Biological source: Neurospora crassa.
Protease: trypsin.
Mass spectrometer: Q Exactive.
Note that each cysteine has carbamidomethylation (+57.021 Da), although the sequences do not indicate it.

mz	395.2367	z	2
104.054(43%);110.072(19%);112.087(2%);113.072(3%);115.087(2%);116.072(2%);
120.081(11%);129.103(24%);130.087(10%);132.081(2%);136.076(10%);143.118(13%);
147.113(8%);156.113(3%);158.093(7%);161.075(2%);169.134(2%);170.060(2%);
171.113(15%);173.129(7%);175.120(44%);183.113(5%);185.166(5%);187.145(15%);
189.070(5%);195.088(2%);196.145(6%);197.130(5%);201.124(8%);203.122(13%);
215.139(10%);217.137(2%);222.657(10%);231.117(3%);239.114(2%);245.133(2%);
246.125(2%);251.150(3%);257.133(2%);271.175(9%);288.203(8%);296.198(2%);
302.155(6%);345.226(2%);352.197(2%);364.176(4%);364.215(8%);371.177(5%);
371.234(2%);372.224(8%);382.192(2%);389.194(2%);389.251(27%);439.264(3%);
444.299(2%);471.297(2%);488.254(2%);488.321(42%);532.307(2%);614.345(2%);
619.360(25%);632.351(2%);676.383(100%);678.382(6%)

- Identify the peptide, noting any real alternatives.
  LGMVTIR
Reliability: 99%
Runners-up: none

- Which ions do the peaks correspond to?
  104.054: imm. M, 112.087: imm. R-NH3, 143.118: a2+, 158.093: y1-NH3+, 161.075: GM-CO internal, 171.113: b2+, 173.129: VT-CO internal, 175.120: y1+, 183.113: VT-H2O internal, 187.145: TI-CO internal, 189.070: GM internal, 197.130: TI-H2O internal, 201.124: VT internal, 203.122: MV-CO internal, 215.139: TI internal, 231.117: MV internal, 271.175: y2-NH3+, 288.203: y2+, 302.155: b3+, 372.224: y3-NH3+, 389.251: y3+, 471.297: y4-NH3+, 488.321: y4+, 619.360: y5+, 676.383: y6+

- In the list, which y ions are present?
  y1, y2, y3, y4, y5 and y6.

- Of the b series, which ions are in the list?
  b2 and b3.

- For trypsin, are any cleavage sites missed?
  None present.